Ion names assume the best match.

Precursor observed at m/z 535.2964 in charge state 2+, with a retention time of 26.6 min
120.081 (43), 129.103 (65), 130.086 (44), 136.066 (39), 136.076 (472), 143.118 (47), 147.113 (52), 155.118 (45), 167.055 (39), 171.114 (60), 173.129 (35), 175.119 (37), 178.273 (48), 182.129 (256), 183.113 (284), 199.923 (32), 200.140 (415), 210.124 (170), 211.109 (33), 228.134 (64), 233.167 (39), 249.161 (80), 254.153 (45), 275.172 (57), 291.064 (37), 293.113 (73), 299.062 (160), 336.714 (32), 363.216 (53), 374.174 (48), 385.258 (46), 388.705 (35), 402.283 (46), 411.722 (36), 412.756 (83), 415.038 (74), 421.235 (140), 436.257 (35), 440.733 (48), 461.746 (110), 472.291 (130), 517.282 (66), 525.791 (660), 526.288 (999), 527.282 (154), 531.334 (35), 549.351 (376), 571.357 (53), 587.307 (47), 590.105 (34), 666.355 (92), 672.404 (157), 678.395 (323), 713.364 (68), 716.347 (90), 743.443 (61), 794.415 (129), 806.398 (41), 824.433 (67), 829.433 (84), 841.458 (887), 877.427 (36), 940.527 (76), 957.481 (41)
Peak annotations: 526.288 precursor-NH3^2 | 841.458 y6 | 525.791 precursor-H2O^2 | 136.076 imm. Y | 200.140 a2 | 549.351 y4 | 678.395 y5 | 210.124 b2-H2O | 421.235 y6^2 | 461.746 b7^2 | 940.527 y7 | 293.113 int(YE) | 824.433 y6-NH3 | 129.103 y1-H2O | 228.134 b2 | 147.113 y1 | 374.174 b3-NH3 | 385.258 y3-NH3 | 402.283 y3 | 130.086 y1-NH3 | 120.081 imm. F | 211.109 b2-NH3
Sequence: QVYEFRVK picked at isotope +1
Est. probability: 99%
Elemental formula: C50H77N13O13
Monoisotopic mass: 1067.5764 Da
Backbone bonds with an ion: 6 of 7
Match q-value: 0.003
From protein: Histone-lysine N-methyltransferase EZH2 (EZH2, Q15910)
Protein's organism: Homo sapiens
Stretches of unproven order: R6-V7

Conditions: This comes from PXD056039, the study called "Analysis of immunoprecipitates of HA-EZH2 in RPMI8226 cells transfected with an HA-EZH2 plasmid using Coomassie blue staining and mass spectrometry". Species: Homo sapiens. Digestion of the proteins employed trypsin. For these measurements the instrument was LTQ Orbitrap and fragmentation was done by HCD.